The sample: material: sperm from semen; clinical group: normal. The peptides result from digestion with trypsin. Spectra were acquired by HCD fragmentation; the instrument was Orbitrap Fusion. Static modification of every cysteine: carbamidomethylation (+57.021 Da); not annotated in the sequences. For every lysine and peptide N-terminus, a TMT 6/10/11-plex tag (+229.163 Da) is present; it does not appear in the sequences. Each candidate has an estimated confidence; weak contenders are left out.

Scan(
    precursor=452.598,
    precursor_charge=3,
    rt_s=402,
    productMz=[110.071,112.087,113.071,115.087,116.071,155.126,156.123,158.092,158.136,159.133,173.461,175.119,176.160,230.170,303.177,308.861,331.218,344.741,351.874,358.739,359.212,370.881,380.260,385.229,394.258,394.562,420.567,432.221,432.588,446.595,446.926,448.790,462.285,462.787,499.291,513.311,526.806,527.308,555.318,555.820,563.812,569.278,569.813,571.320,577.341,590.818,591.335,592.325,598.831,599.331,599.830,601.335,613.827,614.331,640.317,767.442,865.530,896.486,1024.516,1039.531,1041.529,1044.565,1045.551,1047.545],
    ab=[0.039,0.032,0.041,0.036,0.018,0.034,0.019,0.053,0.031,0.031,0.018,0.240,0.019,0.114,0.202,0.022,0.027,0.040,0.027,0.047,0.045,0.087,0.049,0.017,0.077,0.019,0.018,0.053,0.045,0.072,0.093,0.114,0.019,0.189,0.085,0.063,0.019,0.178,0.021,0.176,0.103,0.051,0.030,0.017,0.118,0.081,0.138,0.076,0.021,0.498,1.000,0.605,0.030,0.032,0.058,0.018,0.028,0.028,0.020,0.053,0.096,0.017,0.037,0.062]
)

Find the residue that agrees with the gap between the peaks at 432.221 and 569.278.
The interval measures 137.057 and matches histidine (H), residue mass 137.059.

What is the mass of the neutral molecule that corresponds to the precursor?
Multiplying (m/z − 1.00728) by 3 gives a neutral mass of 1354.772 Da.

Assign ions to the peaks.
* 175.12 = y1 +R
* 303.18 = y3 +GA
* 432.22 = y4 +E
* 569.28 = y5 +H
* 640.32 = y6 +A
* 499.29 = y7²⁺ +K
* 359.21 = b1 +E
* 358.74 = b2²⁺ +K
* 394.26 = b3²⁺ +A
* 462.79 = b4²⁺ +H
* 527.31 = b5²⁺ +E
* 555.82 = b6²⁺ +G
* 591.34 = b7²⁺ +A
* 158.09 = y1-NH3
* 331.22 = a1
* 446.60 = p-H2O³⁺
* 446.93 = p-NH3³⁺
* 110.07 = immonium H
* 112.09 = immonium R-NH3
* 230.17 = intact tag

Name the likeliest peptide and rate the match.
EKAHEGAR (99%)

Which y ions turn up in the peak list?
y1, y3, y4, y5, y6 and y7.

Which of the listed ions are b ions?
b1, b2, b3, b4, b5, b6 and b7.

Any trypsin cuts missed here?
Yes; the enzyme missed 1, after K2.

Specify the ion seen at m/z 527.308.
mz=527.308; ion=b5²⁺; description=the first 5 residues (EKAHE), charge 2+